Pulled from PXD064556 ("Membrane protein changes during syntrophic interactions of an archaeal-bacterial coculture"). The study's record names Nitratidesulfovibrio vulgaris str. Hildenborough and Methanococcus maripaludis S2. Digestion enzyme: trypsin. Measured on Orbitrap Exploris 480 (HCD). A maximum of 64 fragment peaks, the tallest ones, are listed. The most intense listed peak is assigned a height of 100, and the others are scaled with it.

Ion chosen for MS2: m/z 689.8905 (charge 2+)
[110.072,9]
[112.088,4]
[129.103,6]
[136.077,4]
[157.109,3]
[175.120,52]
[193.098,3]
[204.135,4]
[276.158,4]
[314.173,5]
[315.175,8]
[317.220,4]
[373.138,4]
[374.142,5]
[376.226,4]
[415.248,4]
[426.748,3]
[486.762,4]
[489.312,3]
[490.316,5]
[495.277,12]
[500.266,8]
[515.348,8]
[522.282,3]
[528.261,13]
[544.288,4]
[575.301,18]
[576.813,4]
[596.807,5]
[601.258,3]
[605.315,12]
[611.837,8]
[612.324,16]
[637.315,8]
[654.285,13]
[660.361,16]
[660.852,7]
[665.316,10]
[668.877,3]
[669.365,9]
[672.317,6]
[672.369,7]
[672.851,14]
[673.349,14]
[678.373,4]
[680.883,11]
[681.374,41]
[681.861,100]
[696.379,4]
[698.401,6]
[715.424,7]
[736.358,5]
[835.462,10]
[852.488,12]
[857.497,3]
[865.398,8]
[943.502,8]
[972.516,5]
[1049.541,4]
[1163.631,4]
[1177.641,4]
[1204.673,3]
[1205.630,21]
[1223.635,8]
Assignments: 175.120 y1 +R | 857.497 y7 | 972.516 y8 +D | 486.762 y8^2+ | 522.282 b4 | 637.315 b5 +D | 1204.673 b10 | 157.109 y1-H2O | 680.883 precursor-H2O^2+ | 681.374 precursor-NH3^2+ | 110.072 immonium H | 112.088 immonium R-NH3
Possible peptides:
1) IHRDDIAINRR | tentative, 55%
2) RIHRDDIAINR | speculative, 30%